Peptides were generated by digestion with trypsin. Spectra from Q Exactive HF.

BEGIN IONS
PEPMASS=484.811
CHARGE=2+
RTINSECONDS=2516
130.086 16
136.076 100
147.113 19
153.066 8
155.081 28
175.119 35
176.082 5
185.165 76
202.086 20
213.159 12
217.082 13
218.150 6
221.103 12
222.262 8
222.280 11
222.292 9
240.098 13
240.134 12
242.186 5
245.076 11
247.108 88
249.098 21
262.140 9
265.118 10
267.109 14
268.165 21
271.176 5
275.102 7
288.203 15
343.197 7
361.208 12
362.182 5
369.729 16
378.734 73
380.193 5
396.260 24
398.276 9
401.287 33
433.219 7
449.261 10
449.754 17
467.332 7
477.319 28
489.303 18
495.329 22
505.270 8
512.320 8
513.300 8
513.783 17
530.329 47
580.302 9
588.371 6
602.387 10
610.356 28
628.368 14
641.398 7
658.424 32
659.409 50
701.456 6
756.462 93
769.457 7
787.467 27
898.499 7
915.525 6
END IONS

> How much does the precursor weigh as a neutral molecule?
967.607 Da, obtained as 2 × (m/z − 1.00728).

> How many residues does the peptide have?
A total of 9 residues.

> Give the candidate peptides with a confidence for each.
{"IVPGIKVDK": 0.99}

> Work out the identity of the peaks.
y1 147.113 | y2 262.140 | y3 361.208 | y4 489.303 | y5 602.387 | y6 659.409 | y7 756.462 | y7++ 378.734 | b2 213.159 | y1-NH3 130.086 | y3-H2O 343.197 | y6-H2O 641.398 | y7-H2O++ 369.729 | a2 185.165 | PGI internal 268.165 | PGIK internal 396.260 | GIKV internal 398.276 | PGIKV internal 495.329 | PGIKVD internal 610.356

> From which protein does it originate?
Fructose-bisphosphate aldolase (KK1_007807, A0A151U740), residues 383 to 391 (shared; other genes: 2).

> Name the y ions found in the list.
y1, y2, y3, y4, y5, y6 and y7.

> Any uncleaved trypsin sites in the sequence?
missed=1; after K6.

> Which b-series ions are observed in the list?
b2.